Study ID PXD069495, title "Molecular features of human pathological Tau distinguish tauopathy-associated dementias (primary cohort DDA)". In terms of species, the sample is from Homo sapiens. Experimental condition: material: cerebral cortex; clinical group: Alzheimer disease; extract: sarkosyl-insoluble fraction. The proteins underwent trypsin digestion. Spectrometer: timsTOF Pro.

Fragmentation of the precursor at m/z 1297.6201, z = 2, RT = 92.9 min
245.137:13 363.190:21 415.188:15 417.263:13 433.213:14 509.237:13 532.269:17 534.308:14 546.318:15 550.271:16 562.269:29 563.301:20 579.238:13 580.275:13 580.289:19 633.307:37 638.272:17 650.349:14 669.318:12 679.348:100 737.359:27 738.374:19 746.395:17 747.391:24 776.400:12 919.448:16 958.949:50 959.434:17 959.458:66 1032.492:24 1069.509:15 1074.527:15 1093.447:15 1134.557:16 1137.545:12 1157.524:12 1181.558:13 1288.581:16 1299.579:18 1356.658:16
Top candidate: LC(pam)YVALDFEQEMAMAASSSSLEK
Confidence in the match: 0.60
Other possibilities: n/a
Peak annotations:
b4-18: 532.269
b4: 550.271
y5: 563.301
y6-17: 633.307
y7: 737.359
prec-18^2+: 1288.581